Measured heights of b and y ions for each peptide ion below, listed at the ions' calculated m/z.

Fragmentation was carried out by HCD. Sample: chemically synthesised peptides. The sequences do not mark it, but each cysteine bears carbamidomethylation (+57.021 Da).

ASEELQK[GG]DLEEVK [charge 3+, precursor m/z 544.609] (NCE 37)
- mz:147.11 int:83.98 y1
- mz:159.08 int:37.99 b2
- mz:246.18 int:73.00 y2
- mz:288.12 int:5.00 b3
- mz:375.22 int:27.00 y3
- mz:417.16 int:14.00 b4
- mz:487.76 int:9.00 y7(2+)
- mz:504.27 int:42.99 y4
- mz:530.25 int:4.00 b5
- mz:551.79 int:5.00 y8(2+)
- mz:608.33 int:9.00 y9(2+)
- mz:617.35 int:50.98 y5
- mz:732.38 int:87.99 y6
- mz:743.36 int:5.00 b12(2+)
- mz:974.52 int:100.00 y7
- mz:1102.57 int:23.00 y8
- mz:1215.66 int:13.00 y9
- mz:1344.70 int:3.00 y10

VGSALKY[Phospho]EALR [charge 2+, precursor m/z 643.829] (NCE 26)
- mz:157.10 int:6.00 b2
- mz:175.12 int:32.01 y1
- mz:244.13 int:9.00 b3
- mz:288.20 int:10.00 y2
- mz:315.17 int:16.00 b4
- mz:359.24 int:16.00 y3
- mz:428.25 int:18.99 b5
- mz:430.21 int:7.00 y6(2+)
- mz:486.75 int:29.00 y7(2+)
- mz:488.28 int:10.00 y4
- mz:522.27 int:33.01 y8(2+)
- mz:556.35 int:7.00 b6
- mz:556.77 int:14.00 b10(2+)
- mz:565.78 int:83.98 y9(2+)
- mz:594.29 int:100.00 y10(2+)
- mz:731.31 int:58.98 y5
- mz:799.38 int:6.00 b7
- mz:859.41 int:71.00 y6
- mz:928.42 int:9.00 b8
- mz:972.49 int:34.01 y7
- mz:999.45 int:10.00 b9
- mz:1043.53 int:6.00 y8
- mz:1112.54 int:15.00 b10
- mz:1130.56 int:6.00 y9
- mz:1187.58 int:3.00 y10

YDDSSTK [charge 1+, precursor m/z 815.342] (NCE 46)
- mz:147.11 int:93.99 y1
- mz:248.16 int:99.02 y2
- mz:279.10 int:100.00 b2
- mz:335.19 int:56.98 y3
- mz:394.12 int:73.00 b3
- mz:422.22 int:49.00 y4
- mz:481.16 int:7.00 b4
- mz:537.25 int:22.00 y5
- mz:652.28 int:10.00 y6

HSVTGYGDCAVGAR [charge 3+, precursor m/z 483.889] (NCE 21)
- mz:175.12 int:5.00 y1
- mz:201.63 int:7.00 y4(2+)
- mz:225.10 int:3.00 b2
- mz:237.15 int:3.00 y5(2+)
- mz:246.16 int:5.00 y2
- mz:303.18 int:100.00 y3
- mz:317.16 int:29.00 y6(2+)
- mz:323.15 int:14.00 b6(2+)
- mz:324.17 int:5.00 b3
- mz:351.66 int:11.00 b7(2+)
- mz:374.67 int:10.00 y7(2+)
- mz:402.25 int:95.02 y4
- mz:403.18 int:10.00 y8(2+)
- mz:409.18 int:17.00 b8(2+)
- mz:425.21 int:9.00 b4
- mz:473.28 int:77.98 y5
- mz:482.24 int:43.99 b5
- mz:484.72 int:5.00 y9(2+)
- mz:489.19 int:13.00 b9(2+)
- mz:524.71 int:11.00 b10(2+)
- mz:574.25 int:3.00 b11(2+)
- mz:633.31 int:37.01 y6
- mz:645.30 int:37.99 b6
- mz:702.32 int:18.01 b7
- mz:748.34 int:9.00 y7
- mz:805.36 int:14.00 y8
- mz:817.35 int:27.00 b8
- mz:977.38 int:8.00 b9
- mz:1048.42 int:18.01 b10

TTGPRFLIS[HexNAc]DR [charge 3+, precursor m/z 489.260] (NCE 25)
- mz:175.12 int:1.00 y1
- mz:203.10 int:2.00 b2
- mz:603.83 int:1.00 y8(2+)
- mz:632.34 int:100.00 y9(2+)
- mz:682.86 int:3.00 y10(2+)

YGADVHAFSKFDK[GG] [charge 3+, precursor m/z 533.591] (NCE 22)
- mz:221.09 int:11.00 b2
- mz:261.16 int:3.00 y1
- mz:292.13 int:3.00 b3
- mz:322.15 int:5.00 b6(2+)
- mz:357.66 int:5.00 b7(2+)
- mz:376.18 int:1.00 y2
- mz:407.16 int:6.00 b4
- mz:478.75 int:1.00 y7(2+)
- mz:523.25 int:2.00 y3
- mz:547.27 int:7.00 y8(2+)
- mz:596.81 int:18.01 y9(2+)
- mz:654.32 int:8.00 y10(2+)
- mz:669.81 int:5.00 b12(2+)
- mz:689.84 int:37.99 y11(2+)
- mz:718.35 int:100.00 y12(2+)
- mz:738.38 int:4.00 y5
- mz:885.45 int:5.00 y6
- mz:956.48 int:5.00 y7

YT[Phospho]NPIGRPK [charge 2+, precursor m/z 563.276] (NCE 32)
- mz:147.11 int:1.00 y1
- mz:244.17 int:7.00 y2
- mz:334.22 int:26.00 y6(2+)
- mz:345.08 int:3.00 b2
- mz:391.24 int:7.00 y7(2+)
- mz:400.27 int:2.00 y3
- mz:457.29 int:27.00 y4
- mz:570.37 int:12.00 y5
- mz:667.42 int:100.00 y6
- mz:781.47 int:14.00 y7

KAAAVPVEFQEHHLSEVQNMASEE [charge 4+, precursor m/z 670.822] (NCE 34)
- mz:148.06 int:100.00 y1
- mz:200.14 int:7.00 b2
- mz:269.67 int:3.00 b6(2+)
- mz:271.18 int:7.00 b3
- mz:277.10 int:17.00 y2
- mz:342.21 int:11.00 b4
- mz:364.14 int:16.00 y3
- mz:435.17 int:3.00 y4
- mz:441.28 int:81.98 b5
- mz:538.33 int:5.00 b6
- mz:548.95 int:4.00 b15(3+)
- mz:591.97 int:28.00 b16(3+)
- mz:624.99 int:27.00 b17(3+)
- mz:637.40 int:9.00 b7
- mz:654.34 int:4.00 b12(2+)
- mz:667.68 int:54.00 b18(3+)
- mz:705.69 int:54.00 b19(3+)
- mz:722.87 int:12.00 b13(2+)
- mz:749.37 int:8.00 b20(3+)
- mz:766.45 int:13.00 b8
- mz:779.41 int:12.00 b14(2+)
- mz:822.93 int:7.00 b15(2+)
- mz:887.45 int:34.01 b16(2+)
- mz:936.98 int:42.99 b17(2+)
- mz:1001.01 int:18.01 b18(2+)
- mz:1058.03 int:16.00 b19(2+)

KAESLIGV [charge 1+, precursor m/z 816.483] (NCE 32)
- mz:200.14 int:11.00 b2
- mz:288.19 int:6.00 y3
- mz:329.18 int:32.01 b3
- mz:416.21 int:16.00 b4
- mz:529.30 int:98.00 b5
- mz:642.38 int:100.00 b6
- mz:699.40 int:18.01 b7